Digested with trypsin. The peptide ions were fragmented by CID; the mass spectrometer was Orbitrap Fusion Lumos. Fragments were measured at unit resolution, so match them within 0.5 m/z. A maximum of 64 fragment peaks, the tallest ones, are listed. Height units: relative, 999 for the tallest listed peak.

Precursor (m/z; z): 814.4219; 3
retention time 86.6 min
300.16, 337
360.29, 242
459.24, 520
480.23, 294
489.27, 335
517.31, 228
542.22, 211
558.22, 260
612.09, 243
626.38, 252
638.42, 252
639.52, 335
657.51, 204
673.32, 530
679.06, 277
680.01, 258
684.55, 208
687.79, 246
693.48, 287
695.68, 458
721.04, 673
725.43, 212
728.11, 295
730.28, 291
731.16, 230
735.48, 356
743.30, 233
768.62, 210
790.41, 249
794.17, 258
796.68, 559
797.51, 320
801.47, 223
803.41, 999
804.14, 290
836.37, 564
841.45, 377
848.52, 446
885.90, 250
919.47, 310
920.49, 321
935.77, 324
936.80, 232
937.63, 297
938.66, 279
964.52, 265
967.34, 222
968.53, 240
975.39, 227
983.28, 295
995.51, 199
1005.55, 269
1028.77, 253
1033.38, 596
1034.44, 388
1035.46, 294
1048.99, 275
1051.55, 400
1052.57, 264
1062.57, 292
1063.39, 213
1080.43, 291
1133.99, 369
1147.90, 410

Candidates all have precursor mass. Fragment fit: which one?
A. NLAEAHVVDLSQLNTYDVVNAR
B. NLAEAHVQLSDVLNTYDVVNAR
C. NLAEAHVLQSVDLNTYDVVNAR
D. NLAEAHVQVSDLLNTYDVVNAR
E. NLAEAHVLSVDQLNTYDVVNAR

E
Matching the b and y ions to the spectrum gives 14 for A, 13 for B, 15 for C, 12 for D and 17 for E.

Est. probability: 99%
Annotated peaks:
mz,ion
360.29,y3
459.24,y4
558.22,y5
639.52,b12²⁺
673.32,y6
735.48,b7
803.41,b15²⁺
836.37,y7
848.52,b8
937.63,y8
1051.55,y9
1052.57,y9 isotope
1133.99,b21²⁺